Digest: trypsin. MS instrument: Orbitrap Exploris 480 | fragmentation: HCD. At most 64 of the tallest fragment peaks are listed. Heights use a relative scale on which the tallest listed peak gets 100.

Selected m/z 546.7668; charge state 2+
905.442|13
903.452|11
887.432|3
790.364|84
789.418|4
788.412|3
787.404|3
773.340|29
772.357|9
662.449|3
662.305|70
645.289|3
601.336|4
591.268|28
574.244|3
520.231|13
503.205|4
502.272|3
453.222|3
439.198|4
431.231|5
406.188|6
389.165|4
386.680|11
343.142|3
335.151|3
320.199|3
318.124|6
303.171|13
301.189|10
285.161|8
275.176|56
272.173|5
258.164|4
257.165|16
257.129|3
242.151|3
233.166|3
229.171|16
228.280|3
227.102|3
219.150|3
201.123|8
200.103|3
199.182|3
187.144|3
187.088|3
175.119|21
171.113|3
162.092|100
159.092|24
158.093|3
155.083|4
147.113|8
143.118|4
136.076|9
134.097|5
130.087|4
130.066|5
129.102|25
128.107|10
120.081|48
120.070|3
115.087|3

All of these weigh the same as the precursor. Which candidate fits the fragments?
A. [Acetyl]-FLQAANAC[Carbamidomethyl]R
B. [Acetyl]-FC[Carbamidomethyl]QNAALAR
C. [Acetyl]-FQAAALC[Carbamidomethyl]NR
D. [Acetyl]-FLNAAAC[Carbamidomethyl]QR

A, [Acetyl]-FLQAANAC[Carbamidomethyl]R.

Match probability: 85%
Interpreted peaks: 175.12 = y(1)+; 335.15 = y(2)+; 406.19 = y(3)+; 520.23 = y(4)+; 591.27 = y(5)+; 662.31 = y(6)+; 790.36 = y(7)+; 903.45 = y(8)+; 303.17 = b(2)+; 431.23 = b(3)+; 502.27 = b(4)+; 158.09 = y(1)-NH3+; 318.12 = y(2)-NH3+; 389.17 = y(3)-NH3+; 503.21 = y(4)-NH3+; 574.24 = y(5)-NH3+; 773.34 = y(7)-NH3+; 285.16 = b(2)-H2O+; 162.09 = a(1)+; 275.18 = a(2)+; 200.10 = internal QA; 242.15 = internal LQ; 120.08 = imm(F)